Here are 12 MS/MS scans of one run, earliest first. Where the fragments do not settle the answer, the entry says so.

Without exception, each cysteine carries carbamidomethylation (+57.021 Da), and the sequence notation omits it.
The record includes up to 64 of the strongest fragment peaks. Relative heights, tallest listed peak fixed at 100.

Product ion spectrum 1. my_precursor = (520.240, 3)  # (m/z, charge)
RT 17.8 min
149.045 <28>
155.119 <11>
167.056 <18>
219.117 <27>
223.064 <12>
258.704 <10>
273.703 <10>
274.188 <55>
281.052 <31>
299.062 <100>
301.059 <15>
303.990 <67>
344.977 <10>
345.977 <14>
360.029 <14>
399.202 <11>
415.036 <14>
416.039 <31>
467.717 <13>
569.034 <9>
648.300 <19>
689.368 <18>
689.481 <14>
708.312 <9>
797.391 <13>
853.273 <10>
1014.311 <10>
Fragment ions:
mz,ion
274.188,y2
797.391,y7
399.202,y7 2+
648.300,y11-NH3 2+
219.117,a2
Shortlist:
  M[Oxidation]VQSYHPHSSDVR - 40%
  another sequence or form - 60%

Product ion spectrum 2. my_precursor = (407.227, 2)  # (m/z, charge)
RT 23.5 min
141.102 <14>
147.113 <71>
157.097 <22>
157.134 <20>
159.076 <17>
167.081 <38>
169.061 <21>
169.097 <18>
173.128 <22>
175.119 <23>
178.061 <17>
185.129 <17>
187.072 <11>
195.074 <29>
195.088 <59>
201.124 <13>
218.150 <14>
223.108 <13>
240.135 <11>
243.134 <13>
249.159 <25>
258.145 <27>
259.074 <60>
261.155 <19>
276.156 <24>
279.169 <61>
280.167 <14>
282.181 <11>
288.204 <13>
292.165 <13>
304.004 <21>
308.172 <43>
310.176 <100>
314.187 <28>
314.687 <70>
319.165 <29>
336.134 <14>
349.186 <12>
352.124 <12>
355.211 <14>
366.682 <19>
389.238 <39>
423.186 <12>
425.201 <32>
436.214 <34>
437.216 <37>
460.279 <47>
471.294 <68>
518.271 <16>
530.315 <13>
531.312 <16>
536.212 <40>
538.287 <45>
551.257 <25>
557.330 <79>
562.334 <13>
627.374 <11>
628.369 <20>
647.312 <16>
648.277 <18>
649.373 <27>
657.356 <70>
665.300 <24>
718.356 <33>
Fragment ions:
mz,ion
147.113,y1
261.155,y2
471.294,y4
657.356,y6
157.097,b2
Shortlist:
  GVGEPLNK - 55%
  another sequence or form - 45%
Probably mixed in: GHLENNPALEK [z=3] - b2 195.088, y2 276.156, b3 308.172, y3 389.238, b4 437.216, y4 460.279, b5 551.257, y5 557.330, b6 665.300

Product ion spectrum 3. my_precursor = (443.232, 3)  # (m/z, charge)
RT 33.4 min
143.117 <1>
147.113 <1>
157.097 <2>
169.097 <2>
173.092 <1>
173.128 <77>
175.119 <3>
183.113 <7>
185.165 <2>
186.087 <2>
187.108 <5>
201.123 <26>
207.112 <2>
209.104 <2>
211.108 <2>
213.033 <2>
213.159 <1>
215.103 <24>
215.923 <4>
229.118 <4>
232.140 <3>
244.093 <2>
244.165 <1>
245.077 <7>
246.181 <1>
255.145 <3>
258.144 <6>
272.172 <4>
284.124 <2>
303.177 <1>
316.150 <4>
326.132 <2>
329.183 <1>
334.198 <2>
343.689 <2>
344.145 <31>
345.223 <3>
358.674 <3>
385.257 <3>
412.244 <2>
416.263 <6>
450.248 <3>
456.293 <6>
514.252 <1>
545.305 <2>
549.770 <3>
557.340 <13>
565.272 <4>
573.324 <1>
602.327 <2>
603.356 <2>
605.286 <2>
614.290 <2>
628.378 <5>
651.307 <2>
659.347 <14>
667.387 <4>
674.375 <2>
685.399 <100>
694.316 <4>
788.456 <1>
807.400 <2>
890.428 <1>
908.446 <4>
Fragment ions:
mz,ion
175.119,y1
232.140,y2
303.177,y3
229.118,b2
211.108,b2-H2O
201.123,a2
Shortlist:
  IDAM[Oxidation]DVHVKAGR - 40%
  another sequence or form - 60%
Probably mixed in: TVGATALPR [z=2] - b3 258.144, y2 272.172, b4 329.183, y3 385.257, y4 456.293, y5 557.340, y6 628.378, y7 685.399

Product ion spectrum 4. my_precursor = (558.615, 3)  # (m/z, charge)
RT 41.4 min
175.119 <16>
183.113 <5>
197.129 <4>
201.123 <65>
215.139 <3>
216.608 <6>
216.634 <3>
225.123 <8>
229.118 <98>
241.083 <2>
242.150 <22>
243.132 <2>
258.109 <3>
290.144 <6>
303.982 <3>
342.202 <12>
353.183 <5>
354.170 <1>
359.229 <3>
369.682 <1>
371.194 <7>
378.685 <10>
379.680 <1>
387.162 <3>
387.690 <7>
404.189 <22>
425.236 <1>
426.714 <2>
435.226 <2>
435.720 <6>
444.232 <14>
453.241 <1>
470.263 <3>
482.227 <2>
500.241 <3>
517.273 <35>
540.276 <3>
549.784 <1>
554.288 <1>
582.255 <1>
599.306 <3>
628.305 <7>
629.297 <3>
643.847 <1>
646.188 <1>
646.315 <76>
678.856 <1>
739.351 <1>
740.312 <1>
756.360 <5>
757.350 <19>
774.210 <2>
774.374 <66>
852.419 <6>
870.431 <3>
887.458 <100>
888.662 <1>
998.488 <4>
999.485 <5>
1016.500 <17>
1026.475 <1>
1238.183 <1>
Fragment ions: none
Shortlist: not identified
Several fragments fit a peptide of similar m/z: VELQELNDR [z=2] - y1 175.119, b2 229.118, y2 290.144, b3 342.202, y3 404.189, b4 470.263, y4 517.273, b5 599.306, y5 646.315, y6 774.374, y7 887.458, y8 1016.500

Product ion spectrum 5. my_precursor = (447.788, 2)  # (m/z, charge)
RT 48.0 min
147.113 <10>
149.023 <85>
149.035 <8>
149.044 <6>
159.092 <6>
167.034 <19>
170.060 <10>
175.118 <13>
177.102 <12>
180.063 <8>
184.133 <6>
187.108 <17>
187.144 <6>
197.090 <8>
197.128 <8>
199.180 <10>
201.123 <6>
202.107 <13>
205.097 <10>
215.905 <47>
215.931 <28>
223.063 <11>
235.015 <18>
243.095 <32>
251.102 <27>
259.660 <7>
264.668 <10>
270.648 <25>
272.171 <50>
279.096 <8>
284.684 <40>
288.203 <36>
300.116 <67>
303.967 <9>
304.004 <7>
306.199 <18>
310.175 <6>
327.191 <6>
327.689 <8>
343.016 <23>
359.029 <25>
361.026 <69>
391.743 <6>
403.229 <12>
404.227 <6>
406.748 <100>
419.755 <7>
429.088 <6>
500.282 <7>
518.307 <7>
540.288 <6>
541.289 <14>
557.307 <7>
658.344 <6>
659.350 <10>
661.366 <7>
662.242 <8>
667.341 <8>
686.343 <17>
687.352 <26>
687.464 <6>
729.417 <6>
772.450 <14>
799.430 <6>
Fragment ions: none
Shortlist: no reliable match
Several fragments fit a peptide of similar m/z: RTLEGELHDLR [z=3] - y1 175.118, y2 288.203, y3 403.229, b4 500.282, y4 540.288, b5 557.307, b6 686.343, b7 799.430

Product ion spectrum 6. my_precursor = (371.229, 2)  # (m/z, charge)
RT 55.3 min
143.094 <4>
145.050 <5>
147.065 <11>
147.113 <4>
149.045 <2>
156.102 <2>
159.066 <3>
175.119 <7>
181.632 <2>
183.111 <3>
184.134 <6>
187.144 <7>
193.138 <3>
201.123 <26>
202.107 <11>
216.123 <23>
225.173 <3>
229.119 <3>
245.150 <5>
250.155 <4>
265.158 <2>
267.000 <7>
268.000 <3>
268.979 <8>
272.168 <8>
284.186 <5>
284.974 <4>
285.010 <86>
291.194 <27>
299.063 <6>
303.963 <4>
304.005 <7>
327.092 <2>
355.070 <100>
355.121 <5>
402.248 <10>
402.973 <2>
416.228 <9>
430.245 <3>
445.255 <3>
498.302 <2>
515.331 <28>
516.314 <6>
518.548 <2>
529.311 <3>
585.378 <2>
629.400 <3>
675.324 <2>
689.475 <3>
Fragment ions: none
Shortlist: no peptide assigned

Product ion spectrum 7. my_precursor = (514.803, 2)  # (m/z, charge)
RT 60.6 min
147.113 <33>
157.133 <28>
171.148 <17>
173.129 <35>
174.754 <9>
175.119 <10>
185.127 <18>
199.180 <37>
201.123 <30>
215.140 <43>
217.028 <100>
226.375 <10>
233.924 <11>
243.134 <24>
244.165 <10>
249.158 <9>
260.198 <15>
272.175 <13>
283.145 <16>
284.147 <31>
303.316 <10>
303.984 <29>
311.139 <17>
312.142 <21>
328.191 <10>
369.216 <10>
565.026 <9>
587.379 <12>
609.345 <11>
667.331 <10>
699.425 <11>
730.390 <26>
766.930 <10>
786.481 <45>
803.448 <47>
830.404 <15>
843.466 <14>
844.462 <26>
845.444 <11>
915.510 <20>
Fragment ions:
mz,ion
147.113,y1
260.198,y2
587.379,y5
786.481,y7
915.510,y8
243.134,b2
215.140,a2
Shortlist:
  LEAQLVDLK - 75%
  another sequence or form - 25%

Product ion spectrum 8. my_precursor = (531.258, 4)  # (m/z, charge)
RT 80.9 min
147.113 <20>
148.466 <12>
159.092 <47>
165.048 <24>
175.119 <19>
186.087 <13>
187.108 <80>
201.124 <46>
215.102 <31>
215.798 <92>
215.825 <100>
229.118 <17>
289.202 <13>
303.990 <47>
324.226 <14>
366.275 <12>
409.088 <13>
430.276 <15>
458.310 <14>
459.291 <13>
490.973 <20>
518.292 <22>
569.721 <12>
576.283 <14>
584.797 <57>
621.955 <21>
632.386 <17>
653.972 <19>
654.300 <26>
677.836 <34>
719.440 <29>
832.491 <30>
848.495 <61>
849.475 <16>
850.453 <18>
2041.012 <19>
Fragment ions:
mz,ion
175.119,y1
430.276,y4
584.797,y10 2+
677.836,y11 2+
186.087,b3
576.283,y10-NH3 2+
159.092,immonium W
Shortlist:
  GGAQEPDLWSETFHHLAAR - 90%
Theoretical neutral mass: 2121.0028 Da
Bond coverage: 5 of 18
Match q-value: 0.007
Protein match: von Willebrand factor A domain containing 5B1 (VWA5B1, E1BB39)
Protein's organism: Bos taurus

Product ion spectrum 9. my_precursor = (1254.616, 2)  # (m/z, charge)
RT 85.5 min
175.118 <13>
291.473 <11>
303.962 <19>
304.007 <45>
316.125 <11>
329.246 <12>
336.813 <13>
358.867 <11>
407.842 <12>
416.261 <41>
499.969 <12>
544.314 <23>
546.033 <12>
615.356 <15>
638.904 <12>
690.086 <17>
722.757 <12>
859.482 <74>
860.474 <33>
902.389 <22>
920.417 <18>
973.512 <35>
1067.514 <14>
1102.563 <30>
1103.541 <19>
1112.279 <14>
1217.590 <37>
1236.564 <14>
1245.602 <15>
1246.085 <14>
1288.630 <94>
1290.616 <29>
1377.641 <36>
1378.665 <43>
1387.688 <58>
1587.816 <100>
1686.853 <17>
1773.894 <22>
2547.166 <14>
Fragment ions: none
Shortlist: none found

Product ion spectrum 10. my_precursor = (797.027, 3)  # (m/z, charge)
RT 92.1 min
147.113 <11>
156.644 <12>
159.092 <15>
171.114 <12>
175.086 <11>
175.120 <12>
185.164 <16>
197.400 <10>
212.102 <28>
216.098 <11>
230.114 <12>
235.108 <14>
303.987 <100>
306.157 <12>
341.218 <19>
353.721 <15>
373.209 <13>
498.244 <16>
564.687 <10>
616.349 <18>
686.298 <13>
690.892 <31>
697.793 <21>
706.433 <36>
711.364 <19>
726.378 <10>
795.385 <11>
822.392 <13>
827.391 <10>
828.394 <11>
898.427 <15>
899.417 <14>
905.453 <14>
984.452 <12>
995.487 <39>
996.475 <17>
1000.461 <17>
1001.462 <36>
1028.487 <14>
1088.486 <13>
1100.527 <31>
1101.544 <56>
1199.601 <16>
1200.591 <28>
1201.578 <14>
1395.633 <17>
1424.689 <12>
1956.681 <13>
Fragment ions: none
Shortlist: unassigned

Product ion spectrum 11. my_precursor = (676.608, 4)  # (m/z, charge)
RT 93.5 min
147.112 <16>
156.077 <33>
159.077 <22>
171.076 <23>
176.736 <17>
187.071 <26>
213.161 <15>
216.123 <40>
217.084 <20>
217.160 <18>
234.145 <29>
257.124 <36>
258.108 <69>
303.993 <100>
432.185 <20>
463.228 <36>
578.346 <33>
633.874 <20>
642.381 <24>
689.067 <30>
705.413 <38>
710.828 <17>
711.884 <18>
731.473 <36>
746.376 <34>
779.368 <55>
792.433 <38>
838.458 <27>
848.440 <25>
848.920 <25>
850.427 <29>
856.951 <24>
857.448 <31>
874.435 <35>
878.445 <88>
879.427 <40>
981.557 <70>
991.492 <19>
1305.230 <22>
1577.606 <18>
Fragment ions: none
Shortlist: no peptide assigned

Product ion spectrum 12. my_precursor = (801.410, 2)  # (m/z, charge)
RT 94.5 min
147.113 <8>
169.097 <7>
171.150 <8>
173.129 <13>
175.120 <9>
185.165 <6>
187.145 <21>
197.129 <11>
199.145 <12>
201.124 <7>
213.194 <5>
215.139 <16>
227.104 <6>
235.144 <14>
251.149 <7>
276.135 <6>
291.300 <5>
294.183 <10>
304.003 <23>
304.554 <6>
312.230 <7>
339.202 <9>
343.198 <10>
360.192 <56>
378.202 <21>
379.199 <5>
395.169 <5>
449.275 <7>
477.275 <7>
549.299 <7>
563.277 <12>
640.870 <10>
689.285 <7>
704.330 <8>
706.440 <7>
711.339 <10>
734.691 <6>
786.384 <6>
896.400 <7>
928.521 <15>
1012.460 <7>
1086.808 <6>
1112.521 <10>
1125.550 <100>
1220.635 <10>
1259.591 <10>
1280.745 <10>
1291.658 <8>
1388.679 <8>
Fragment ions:
mz,ion
147.113,y1
294.183,y2
1125.550,y9
563.277,y9 2+
215.139,b2
378.202,b3
477.275,b4
197.129,b2-H2O
360.192,b3-H2O
187.145,a2
449.275,a4
169.097,internal PA
Shortlist:
  ITYVPAEYLEEFK - 80%
  another sequence or form - 20%

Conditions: The sample was prepared from Bos taurus. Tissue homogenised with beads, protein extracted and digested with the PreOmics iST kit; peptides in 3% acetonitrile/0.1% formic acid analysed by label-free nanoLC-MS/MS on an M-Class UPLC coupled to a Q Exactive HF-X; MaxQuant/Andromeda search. Conditions of this sample: material: hypothalamic arcuate nucleus. The protease used was trypsin. Fragmented using HCD.